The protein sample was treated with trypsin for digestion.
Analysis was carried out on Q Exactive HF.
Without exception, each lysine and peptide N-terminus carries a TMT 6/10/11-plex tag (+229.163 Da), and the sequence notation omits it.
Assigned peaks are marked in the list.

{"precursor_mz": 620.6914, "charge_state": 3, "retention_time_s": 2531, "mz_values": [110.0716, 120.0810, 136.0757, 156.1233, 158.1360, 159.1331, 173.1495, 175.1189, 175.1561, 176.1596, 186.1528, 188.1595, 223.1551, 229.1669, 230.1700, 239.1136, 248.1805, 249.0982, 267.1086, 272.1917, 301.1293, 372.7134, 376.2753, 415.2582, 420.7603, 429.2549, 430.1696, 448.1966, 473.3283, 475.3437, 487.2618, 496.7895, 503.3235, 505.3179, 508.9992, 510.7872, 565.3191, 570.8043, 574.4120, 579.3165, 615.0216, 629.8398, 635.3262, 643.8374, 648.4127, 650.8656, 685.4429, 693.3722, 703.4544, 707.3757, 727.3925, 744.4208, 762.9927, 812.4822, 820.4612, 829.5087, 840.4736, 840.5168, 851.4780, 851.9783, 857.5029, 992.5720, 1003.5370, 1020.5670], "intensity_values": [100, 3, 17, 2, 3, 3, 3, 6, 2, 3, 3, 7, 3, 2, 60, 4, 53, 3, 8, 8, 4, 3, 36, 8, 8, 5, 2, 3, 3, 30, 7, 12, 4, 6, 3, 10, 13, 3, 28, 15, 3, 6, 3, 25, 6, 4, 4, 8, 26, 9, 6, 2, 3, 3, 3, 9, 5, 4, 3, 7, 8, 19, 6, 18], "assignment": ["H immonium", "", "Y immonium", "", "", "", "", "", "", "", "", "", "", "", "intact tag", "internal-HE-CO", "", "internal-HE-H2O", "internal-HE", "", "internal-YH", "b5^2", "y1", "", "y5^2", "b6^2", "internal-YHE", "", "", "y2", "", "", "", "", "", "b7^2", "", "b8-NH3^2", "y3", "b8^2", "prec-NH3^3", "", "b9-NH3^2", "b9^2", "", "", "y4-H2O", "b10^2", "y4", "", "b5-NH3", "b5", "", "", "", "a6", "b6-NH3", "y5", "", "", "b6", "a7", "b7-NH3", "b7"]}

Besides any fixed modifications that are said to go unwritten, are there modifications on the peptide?
No, nothing to report.

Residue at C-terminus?
It is lysine (K).

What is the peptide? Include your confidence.
ARTEGLYHEVVK
Confidence: almost certain

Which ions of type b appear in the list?
b5, b6, b7, b8, b9 and b10.

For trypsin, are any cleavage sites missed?
1, after R2.

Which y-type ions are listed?
y1, y2, y3, y4 and y5.